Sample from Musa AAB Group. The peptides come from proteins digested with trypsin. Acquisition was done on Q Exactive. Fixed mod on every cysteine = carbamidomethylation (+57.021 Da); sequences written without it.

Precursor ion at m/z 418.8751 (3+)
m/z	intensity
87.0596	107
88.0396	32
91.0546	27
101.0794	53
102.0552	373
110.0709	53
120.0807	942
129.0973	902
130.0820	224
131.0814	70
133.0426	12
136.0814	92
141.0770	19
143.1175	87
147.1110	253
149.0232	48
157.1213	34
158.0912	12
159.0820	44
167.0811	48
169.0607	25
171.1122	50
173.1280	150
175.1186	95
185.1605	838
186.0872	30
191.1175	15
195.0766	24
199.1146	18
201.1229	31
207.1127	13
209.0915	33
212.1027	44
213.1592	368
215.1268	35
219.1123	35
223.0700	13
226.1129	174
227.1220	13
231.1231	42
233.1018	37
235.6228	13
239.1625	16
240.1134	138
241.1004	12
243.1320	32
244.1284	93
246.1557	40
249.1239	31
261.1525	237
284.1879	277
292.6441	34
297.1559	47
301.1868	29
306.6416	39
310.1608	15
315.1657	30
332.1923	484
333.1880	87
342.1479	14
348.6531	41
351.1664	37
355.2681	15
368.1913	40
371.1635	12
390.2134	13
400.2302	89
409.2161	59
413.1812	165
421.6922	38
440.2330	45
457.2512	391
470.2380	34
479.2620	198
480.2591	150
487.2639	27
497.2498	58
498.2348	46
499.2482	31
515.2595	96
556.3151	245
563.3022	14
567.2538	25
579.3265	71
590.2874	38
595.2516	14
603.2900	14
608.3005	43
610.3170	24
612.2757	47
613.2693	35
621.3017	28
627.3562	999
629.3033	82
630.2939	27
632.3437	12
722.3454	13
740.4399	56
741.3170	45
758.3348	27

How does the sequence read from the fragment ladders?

The precursor, m/z 418.8751 with charge state 3+, has neutral mass 1253.603 Da.

y ions in order from the C-terminus, measured from water plus a proton (19.018):
y1 147.1110: +128.0932 = K
y2 261.1525: +114.0415 = N
y3 332.1923: +71.0398 = A
y4 479.2620: +147.0697 = F
y5 608.3005: +129.0385 = E
y6 722.3454: +114.0449 = N
Remaining mass between the last y ion and MH+: 532.27 = a gap (residues unknown)

From these steps alone: <532.27>NEFANK.

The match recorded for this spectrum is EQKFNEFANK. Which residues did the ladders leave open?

The gap of 532.27 is EQKF, calculated 532.265.
Its calculated mass is 1253.604 Da, and the precursor gives 1253.603.

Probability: 99%
Fragment annotation: 120.0807 [imm F]; 332.1923 [y3]; 102.0552 [a1]; 147.1110 [y1]; 261.1525 [y2]; 479.2620 [y4]; 515.2595 [b4-H2O]; 244.1284 [y2-NH3]; 629.3033 [b5-H2O]; 131.0814 [y2^2+]; 608.3005 [y5]; 368.1913 [b3-H2O]; 590.2874 [y5-H2O]; 315.1657 [y3-NH3]; 630.2939 [b5-NH3]; 758.3348 [b6-H2O]; 722.3454 [y6]; 390.2134 [int KFN]